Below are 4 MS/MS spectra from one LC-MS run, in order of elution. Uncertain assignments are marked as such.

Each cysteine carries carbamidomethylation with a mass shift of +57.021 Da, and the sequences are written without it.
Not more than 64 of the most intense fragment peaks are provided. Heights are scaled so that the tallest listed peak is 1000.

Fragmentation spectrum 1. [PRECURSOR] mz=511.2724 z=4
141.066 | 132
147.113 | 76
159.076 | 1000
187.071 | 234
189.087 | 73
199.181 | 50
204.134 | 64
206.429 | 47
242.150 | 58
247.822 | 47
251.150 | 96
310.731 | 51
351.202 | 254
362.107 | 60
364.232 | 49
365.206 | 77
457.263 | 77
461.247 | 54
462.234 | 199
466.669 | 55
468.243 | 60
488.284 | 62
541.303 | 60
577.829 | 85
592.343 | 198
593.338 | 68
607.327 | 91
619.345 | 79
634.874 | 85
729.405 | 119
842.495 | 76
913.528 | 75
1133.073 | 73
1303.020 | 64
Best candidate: DADTQDKILQALHLQFGK selected as M+1 (strong)
Formula: C90H145N25O29; Monoisotopic mass: 2040.0640 Da; Matched intensity: 69%; Protein: Bifunctional UDP-N-acetylglucosamine 2-epimerase/N-acetylmannosamine kinase (GNE, Q9Y223); Taxon: Homo sapiens
Ion assignments:
147.113 y1
204.134 y2
351.202 y3
592.343 y5
729.405 y6
365.206 y6++
842.495 y7
913.528 y8
457.263 y8++
577.829 y10++
187.071 b2
462.234 y4-NH3
159.076 a2
242.150 int LQ
251.150 int LH
364.232 int LHL

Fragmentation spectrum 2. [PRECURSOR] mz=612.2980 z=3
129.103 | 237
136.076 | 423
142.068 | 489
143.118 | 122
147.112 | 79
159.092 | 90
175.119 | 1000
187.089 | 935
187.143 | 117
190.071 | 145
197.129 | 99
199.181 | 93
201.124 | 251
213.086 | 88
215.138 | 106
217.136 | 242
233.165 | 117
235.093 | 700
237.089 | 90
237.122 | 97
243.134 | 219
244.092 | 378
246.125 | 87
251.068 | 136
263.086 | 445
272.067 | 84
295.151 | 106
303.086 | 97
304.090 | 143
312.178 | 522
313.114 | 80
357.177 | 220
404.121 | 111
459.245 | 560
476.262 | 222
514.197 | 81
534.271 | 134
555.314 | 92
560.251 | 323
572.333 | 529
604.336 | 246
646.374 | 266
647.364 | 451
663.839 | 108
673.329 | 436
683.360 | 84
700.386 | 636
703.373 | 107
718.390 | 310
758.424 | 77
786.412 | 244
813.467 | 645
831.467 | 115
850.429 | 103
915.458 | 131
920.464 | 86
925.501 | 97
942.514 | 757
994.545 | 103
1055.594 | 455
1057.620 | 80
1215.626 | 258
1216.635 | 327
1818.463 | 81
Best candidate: MMLDQCLELQLFHR selected as M+1 (strong)
Formula: C79H128N22O22S3; Monoisotopic mass: 1832.8736 Da; Matched intensity: 53%; Protein: Spectrin alpha chain, non-erythrocytic 1 (SPTAN1, Q13813); Taxon: Homo sapiens
Ion assignments:
175.119 y1
312.178 y2
459.245 y3
572.333 y4
700.386 y5
813.467 y6
942.514 y7
1055.594 y8
1215.626 y9
786.412 y12++
263.086 b2
295.151 y2-NH3
555.314 y4-NH3
683.360 y5-NH3
925.501 y7-NH3
663.839 y10-NH3++
235.093 a2
215.138 int LE-CO
243.134 int LE
244.092 int DQ
357.177 int LDQ
404.121 int DQC
1216.635 y9 13C

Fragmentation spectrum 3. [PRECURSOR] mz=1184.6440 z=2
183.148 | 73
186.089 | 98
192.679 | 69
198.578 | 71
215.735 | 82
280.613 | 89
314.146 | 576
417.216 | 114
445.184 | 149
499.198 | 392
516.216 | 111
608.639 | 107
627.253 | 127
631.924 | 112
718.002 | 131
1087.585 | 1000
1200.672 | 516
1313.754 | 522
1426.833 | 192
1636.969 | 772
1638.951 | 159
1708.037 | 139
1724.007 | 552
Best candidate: NAQMAQSPILLLGGAASTLLQNR selected as M+1 (strong)
Formula: C101H175N31O32S; Monoisotopic mass: 2366.2740 Da; Matched intensity: 83%; Protein: 2-hydroxyacyl-CoA lyase 2 (ILVBL, A1L0T0); Taxon: Homo sapiens
Ion assignments:
417.216 y3
1087.585 y11
1200.672 y12
1313.754 y13
1426.833 y14
1636.969 y16
1724.007 y17
186.089 b2
314.146 b3
445.184 b4
516.216 b5
499.198 b5-NH3
627.253 b6-NH3

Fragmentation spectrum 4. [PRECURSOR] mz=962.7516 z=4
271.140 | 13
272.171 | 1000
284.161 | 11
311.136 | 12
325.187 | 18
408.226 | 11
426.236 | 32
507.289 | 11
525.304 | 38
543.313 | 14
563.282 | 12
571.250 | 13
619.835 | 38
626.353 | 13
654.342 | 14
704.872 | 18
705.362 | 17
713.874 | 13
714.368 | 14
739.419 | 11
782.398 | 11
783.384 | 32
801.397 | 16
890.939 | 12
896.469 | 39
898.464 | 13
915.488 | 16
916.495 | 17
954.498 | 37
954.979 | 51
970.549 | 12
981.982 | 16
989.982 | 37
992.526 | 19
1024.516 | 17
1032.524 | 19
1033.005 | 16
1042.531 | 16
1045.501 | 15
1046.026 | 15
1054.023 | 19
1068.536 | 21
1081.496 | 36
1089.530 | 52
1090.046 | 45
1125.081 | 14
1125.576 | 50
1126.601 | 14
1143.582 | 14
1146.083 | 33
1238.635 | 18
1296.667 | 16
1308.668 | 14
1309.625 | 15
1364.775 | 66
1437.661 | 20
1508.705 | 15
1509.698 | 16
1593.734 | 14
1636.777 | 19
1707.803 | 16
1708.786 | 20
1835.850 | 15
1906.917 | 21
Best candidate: AGTLTVEELGATLTSLLAQAQ(+0.98)AQARAEAEAGSPRPDPR (weak) / AGTLTVEELGATLTSLLAQAQAQ(+0.98)ARAEAEAGSPRPDPR (weak) / AGTLTVEELGATLTSLLAQ(+0.98)AQAQARAEAEAGSPRPDPR (very weak)
Same sequence; the site is what is uncertain.
Protein: Epiplakin (EPPK1, P58107); Taxon: Homo sapiens
Ion assignments (best match):
272.171 y2
989.982 y19++
1054.023 y20++
1089.530 y21++
1146.083 y22++
1296.667 y25++
543.313 b6
801.397 b8
1042.531 b11
1143.582 b12
1045.501 y20-NH3++
325.187 b4-H2O
426.236 b5-H2O
525.304 b6-H2O
654.342 b7-H2O
783.384 b8-H2O
896.469 b9-H2O
1024.516 b11-H2O
1125.576 b12-H2O
271.140 int AQA

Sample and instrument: The sample under study is from Homo sapiens. Conditions of this sample: material: colon mucosa biopsy; clinical group: rheumatoid arthritis, gastrointestinal healthy; method: label-free LC-MS/MS, Q Exactive Plus, positive DDA. The proteins were cleaved with trypsin. Fragmentation used: HCD.